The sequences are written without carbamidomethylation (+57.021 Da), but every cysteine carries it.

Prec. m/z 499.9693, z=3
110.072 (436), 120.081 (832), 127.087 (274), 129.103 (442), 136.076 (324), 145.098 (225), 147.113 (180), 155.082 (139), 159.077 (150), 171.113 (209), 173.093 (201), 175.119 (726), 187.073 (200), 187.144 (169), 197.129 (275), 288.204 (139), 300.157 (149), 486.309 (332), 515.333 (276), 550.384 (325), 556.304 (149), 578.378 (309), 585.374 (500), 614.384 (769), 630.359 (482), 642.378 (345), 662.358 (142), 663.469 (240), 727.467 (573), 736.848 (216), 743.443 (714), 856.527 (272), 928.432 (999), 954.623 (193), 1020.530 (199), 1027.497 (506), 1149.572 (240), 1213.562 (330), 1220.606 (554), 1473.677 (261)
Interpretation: RKPM[+15.9949]ILLDNILR
Match probability: 99%
Runners-up: n/a
Precursor error: -0.0 ppm
Share of listed intensity explained: 29%
Backbone bonds with an ion: 6 of 11
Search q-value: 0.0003
Measured neutral mass: 1496.886 Da
Order not shown by the fragments: R1-I5, N9-I10
Peak labels: y1 = 175.119, y2 = 288.204, y4 = 515.333, b5-CH4SO = 578.378, a5 = 614.384, y5 = 630.359, b5 = 642.378, y6 = 743.443, y7 = 856.527

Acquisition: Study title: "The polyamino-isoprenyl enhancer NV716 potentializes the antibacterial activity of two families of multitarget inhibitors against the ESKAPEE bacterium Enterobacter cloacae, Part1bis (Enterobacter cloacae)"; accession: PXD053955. Taxon: Enterobacter cloacae. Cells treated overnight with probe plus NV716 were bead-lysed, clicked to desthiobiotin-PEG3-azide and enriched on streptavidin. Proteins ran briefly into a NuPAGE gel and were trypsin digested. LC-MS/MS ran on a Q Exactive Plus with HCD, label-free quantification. Recorded for this sample: strain: ATCC 23355; material: cell lysate; extract: streptavidin enrichment of click-labelled proteins. Digestion enzyme: trypsin. Data acquired on Q Exactive Plus. Multiply charged fragments may be listed at their singly charged m/z, since the data were charge-deconvoluted.